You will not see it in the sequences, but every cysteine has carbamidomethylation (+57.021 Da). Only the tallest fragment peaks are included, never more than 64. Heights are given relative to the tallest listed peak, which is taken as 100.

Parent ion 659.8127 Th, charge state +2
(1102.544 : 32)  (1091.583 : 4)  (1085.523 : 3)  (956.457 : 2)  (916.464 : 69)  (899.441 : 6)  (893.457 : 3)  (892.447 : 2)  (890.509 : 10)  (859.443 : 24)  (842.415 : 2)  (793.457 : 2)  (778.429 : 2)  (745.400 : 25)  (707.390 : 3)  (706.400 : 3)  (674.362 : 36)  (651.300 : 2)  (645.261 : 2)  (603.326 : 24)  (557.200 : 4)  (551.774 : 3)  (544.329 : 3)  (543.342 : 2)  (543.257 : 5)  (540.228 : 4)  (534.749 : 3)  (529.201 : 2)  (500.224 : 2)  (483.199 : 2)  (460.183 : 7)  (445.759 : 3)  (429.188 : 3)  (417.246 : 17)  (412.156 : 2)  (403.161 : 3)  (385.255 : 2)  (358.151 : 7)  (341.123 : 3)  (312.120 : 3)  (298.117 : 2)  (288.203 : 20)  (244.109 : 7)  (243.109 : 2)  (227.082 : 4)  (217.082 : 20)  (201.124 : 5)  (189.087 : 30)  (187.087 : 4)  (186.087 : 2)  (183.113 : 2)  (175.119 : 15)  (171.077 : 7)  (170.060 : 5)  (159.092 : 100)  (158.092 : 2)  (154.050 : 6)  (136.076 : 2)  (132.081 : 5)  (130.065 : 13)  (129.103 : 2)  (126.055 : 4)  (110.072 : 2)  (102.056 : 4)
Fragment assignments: 102.056 is immonium E, 158.092 is y1-NH3, 159.092 is immonium W, 175.119 is y1, 186.087 is internal NA, 189.087 is a2, 217.082 is b2, 243.109 is internal GNA, 244.109 is internal WG, 288.203 is y2, 358.151 is internal WGN, 403.161 is b3, 417.246 is y3, 429.188 is internal WGNA, 460.183 is b4, 543.257 is y9-NH3²⁺, 551.774 is y9²⁺, 557.200 is b5-NH3, 603.326 is y4, 645.261 is b6, 651.300 is parent-NH3²⁺, 674.362 is y5, 745.400 is y6, 842.415 is y7-NH3, 859.443 is y7, 899.441 is y8-NH3, 916.464 is y8, 1085.523 is y9-NH3, 1102.544 is y9
Best match: SEWGNAAWELR
ID confidence: 99%
Modifications: none; Monoisotopic mass: 1317.6102 Da; Precursor error: +0.5 ppm; Share of listed intensity explained: 79%; Bond coverage: 9 of 10

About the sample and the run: Source species: Photorhabdus laumondii. Digestion of the proteins employed trypsin. Measured on Q Exactive.